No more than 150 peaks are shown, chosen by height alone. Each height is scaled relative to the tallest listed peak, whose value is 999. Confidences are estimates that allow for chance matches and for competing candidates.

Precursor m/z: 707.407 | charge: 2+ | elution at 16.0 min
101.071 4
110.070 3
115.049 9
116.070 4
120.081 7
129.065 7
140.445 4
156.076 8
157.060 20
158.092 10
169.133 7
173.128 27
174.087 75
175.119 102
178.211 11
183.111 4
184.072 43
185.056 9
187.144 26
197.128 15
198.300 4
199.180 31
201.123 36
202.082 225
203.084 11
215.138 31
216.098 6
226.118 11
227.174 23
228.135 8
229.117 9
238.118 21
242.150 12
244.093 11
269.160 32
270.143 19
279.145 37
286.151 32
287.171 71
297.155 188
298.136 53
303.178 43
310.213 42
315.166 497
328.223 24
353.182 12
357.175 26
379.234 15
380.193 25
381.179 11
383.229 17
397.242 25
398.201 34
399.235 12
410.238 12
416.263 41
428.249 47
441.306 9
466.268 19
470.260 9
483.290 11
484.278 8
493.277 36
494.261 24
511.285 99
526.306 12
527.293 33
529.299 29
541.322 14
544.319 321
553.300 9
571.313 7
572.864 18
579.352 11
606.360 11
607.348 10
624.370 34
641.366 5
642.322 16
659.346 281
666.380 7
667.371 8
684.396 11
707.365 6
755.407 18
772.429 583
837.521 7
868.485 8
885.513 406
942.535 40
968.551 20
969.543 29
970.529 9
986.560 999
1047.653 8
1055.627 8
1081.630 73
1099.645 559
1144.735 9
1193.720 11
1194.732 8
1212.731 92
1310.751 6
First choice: NSLLTILDQLQR, 99%
Formula: C61H108N18O20 | Explained intensity: 89% | Bonds covered: 10 of 11 | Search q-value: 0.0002 | Neutral mass: 1412.799 Da
Peak labels: y1 (175.119), y2 (303.178), y3 (416.263), y4 (544.319), y5 (659.346), y6 (772.429), y7 (885.513), y8 (986.560), y9 (1099.645), y10 (1212.731), b2 (202.082), b3 (315.166), b4 (428.249), b5 (529.299), y1-NH3 (158.092), y2-NH3 (286.151), y3-NH3 (399.235), y4-H2O (526.306), y4-NH3 (527.293), y5-NH3 (642.322), y6-NH3 (755.407), y7-NH3 (868.485), y8-H2O (968.551), y8-NH3 (969.543), y9-H2O (1081.630), y9-H2O^2 (541.322), b2-H2O (184.072), b2-NH3 (185.056), b3-H2O (297.155), b3-NH3 (298.136), b4-H2O (410.238), b5-H2O (511.285), b6-H2O (624.370), a2 (174.087), a3 (287.171), int(SL-CO) (173.128), int(SL-H2O) (183.111), int(LT-CO) (187.144), int(LT-H2O) (197.128), int(LL-CO) (199.180), int(SL) (201.123), int(LT) (215.138), int(DQ-CO) (216.098), int(LL) (227.174), int(LD) (229.117), int(QL) (242.150), int(DQ) (244.093), int(LLT-H2O) (310.213), int(LLT) (328.223), int(LDQ) (357.175), int(LLTI) (441.306), int(ILDQ) (470.260), imm Q (101.071), b2 M+1 (203.084)

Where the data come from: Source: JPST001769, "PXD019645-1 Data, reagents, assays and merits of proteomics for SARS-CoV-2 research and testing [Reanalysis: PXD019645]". Enzyme: trypsin. Which instrument? Orbitrap Fusion Lumos.